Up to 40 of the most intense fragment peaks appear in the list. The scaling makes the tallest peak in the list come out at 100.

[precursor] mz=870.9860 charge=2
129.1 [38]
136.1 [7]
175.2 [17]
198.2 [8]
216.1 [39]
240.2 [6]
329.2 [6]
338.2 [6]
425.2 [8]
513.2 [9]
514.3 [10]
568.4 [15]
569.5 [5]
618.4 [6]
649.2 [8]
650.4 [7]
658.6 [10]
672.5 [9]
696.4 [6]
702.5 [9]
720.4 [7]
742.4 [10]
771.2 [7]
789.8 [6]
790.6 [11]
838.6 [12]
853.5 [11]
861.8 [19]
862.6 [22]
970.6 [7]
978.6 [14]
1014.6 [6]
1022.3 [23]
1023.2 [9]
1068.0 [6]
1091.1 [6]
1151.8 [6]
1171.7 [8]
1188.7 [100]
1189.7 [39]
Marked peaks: {"y11": 1188.7, "y11 isotope": 1189.7, "precursor-H2O++": 861.8, "y1": 175.2, "y9": 978.6, "y4-NH3": 514.3, "y13++": 702.5, "y4-H2O or b10++": 513.2, "b4": 425.2, "y11-NH3": 1171.7, "b6": 650.4, "y5": 618.4, "b3": 338.2}
First choice: [-17.0265]-QLISKPLSSSVSNNKR (99%)
Modified residues: cyclisation to pyroglutamate on the N-terminus; Molecular formula: C74H129N23O25; Precursor mass error: +2.6 ppm; Bond coverage: 7 of 15; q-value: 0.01; Protein match: YTH domain-containing protein 1 (Ythdc1, E9Q5K9); Protein positions: 68-83; Protein's organism: Mus musculus

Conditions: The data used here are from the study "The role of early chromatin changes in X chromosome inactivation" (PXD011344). Sample species: Mus musculus. Sample conditions: strain: TX1072 female embryonic stem cell line or derived clone; material: embryonic stem cell nuclear extract; extract: anti-FLAG immunoprecipitation, on-bead digest. Peptides were produced with trypsin as the protease. Instrument used: Orbitrap Fusion. Fragmentation used: HCD. Fragment tolerance: 0.5 m/z.